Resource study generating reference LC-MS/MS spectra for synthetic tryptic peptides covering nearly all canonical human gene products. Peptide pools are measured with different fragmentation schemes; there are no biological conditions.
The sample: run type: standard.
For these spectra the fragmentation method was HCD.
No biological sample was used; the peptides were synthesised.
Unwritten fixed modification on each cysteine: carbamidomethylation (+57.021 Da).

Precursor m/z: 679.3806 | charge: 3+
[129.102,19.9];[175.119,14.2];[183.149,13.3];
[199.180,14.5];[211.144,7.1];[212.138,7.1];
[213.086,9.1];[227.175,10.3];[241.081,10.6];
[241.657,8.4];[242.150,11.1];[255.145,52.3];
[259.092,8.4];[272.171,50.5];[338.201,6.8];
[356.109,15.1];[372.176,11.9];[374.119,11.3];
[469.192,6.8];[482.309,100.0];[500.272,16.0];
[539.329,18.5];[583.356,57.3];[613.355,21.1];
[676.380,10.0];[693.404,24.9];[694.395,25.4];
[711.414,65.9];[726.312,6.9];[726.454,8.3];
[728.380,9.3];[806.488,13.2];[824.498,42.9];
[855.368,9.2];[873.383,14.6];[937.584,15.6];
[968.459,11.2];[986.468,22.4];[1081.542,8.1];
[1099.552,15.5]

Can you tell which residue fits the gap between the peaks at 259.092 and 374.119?
Taking the difference yields 115.027, in agreement with aspartate (D), residue mass 115.027.

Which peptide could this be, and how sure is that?
1. EEDLKEELLLLQTPIPR - very high

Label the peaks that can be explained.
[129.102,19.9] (none);[175.119,14.2] (y1);[183.149,13.3] (PI-CO internal);
[199.180,14.5] (LL-CO internal);[211.144,7.1] (PI internal);[212.138,7.1] (none);
[213.086,9.1] (none);[227.175,10.3] (LL internal);[241.081,10.6] (b2-H2O);
[241.657,8.4] (y4^2);[242.150,11.1] (LQ internal);[255.145,52.3] (y2-NH3);
[259.092,8.4] (b2);[272.171,50.5] (y2);[338.201,6.8] (none);
[356.109,15.1] (b3-H2O);[372.176,11.9] (EEL internal);[374.119,11.3] (b3);
[469.192,6.8] (b4-H2O);[482.309,100.0] (y4);[500.272,16.0] (LKEE internal);
[539.329,18.5] (none);[583.356,57.3] (y5);[613.355,21.1] (none);
[676.380,10.0] (none);[693.404,24.9] (y6-H2O);[694.395,25.4] (y6-NH3);
[711.414,65.9] (y6);[726.312,6.9] (none);[726.454,8.3] (none);
[728.380,9.3] (none);[806.488,13.2] (y7-H2O);[824.498,42.9] (y7);
[855.368,9.2] (b7-H2O);[873.383,14.6] (b7);[937.584,15.6] (y8);
[968.459,11.2] (b8-H2O);[986.468,22.4] (b8);[1081.542,8.1] (b9-H2O);
[1099.552,15.5] (b9)

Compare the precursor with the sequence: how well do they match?
Calc. m/z 679.3807, error -0.1 ppm.

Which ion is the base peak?
The peak at m/z 482.309 is the ion y4, which here means the last 4 residues (PIPR), charge 1+.